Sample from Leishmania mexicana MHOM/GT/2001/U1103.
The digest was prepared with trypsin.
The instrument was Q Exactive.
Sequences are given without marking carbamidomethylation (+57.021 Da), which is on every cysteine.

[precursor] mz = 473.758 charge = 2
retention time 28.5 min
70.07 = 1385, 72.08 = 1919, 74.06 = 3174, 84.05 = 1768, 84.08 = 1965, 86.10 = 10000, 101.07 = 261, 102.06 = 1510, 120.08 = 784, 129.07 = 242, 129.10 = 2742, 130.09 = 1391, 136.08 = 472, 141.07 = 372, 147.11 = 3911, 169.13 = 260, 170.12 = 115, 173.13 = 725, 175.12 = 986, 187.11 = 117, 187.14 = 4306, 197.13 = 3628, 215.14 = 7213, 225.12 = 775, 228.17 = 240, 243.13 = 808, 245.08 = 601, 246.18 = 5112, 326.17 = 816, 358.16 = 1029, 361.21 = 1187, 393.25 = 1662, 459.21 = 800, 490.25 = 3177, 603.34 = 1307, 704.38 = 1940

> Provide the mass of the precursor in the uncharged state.
From (m/z − 1.00728) × 2 we get 945.501 Da.

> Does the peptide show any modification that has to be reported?
No, none.

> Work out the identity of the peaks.
L/I immonium 86.10; a2+ 215.14; y2+ 246.18; y1+ 147.11; y4+ 490.25; T immonium 74.06; y1-H2O+ 129.10; K-NH3 immonium 84.08; y6+ 704.38; V immonium 72.08; E-H2O immonium 84.05; a1+ 102.06; y1-NH3+ 130.09; y5+ 603.34; y3+ 361.21; int(IED) 358.16; b3-H2O+ 326.17; b2+ 243.13; int(TIED) 459.21; b2-H2O+ 225.12; int(ED) 245.08; y2-H2O+ 228.17

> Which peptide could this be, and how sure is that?
ELTIEDVK, near certain

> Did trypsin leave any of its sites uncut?
Count: 0.

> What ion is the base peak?
Identity of m/z 86.10: L/I immonium - the immonium ion of leucine or isoleucine.

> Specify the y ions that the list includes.
y1, y2, y3, y4, y5 and y6.

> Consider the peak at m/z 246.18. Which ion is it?
The signal at m/z 246.18 is annotated y2+: the last 2 residues (VK), charge 1+.